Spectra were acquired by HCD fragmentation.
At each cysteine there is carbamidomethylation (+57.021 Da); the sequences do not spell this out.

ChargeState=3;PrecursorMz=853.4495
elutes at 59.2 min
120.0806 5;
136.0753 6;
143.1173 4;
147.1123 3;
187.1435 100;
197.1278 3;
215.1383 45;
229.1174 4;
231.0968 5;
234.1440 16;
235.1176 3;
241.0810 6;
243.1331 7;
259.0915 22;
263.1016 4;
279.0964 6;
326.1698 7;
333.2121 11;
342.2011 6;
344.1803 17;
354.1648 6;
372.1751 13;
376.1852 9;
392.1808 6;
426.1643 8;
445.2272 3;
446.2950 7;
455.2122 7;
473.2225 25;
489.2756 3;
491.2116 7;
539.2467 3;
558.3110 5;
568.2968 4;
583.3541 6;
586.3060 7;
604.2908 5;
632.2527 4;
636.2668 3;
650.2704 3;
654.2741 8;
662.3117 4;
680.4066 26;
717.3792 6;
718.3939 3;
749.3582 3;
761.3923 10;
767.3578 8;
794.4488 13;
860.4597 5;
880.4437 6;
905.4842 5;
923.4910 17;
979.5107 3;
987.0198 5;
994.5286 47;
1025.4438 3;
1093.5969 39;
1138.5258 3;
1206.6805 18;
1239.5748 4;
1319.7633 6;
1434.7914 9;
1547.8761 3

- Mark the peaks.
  {"y1": 147.1123, "y2": 234.1440, "y3": 333.2121, "y4": 446.2950, "y5": 583.3541, "y6": 680.4066, "y7": 794.4488, "y8": 923.4910, "y9": 994.5286, "y10": 1093.5969, "y11": 1206.6805, "y12": 1319.7633, "y13": 1434.7914, "y14": 1547.8761, "y16(2+)": 905.4842, "y17(2+)": 987.0198, "b2": 215.1383, "b3": 344.1803, "b4": 473.2225, "b5": 586.3060, "b10": 1239.5748, "b2-H2O": 197.1278, "b3-H2O": 326.1698, "b4-H2O": 455.2122, "b5-H2O": 568.2968, "a2": 187.1435, "a4": 445.2272, "a5": 558.3110, "internal-LD": 229.1174, "internal-EE-CO": 231.0968, "internal-PH": 235.1176, "internal-EE-H2O": 241.0810, "internal-LE": 243.1331, "internal-EE": 259.0915, "internal-DF": 263.1016, "internal-YD": 279.0964, "internal-LDL": 342.2011, "internal-LEE-H2O": 354.1648, "internal-LEE": 372.1751, "internal-DFL": 376.1852, "internal-IYD": 392.1808, "internal-YDF": 426.1643, "internal-DFLD": 491.2116, "internal-IYDF": 539.2467, "immonium F": 120.0806, "immonium Y": 136.0753}

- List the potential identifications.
  1) TLEEIYDFLDLLVAENPHLVSK	confident, 99%

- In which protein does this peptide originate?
  Carboxypeptidase A1 (CPA1, P15085), residues 124 to 145.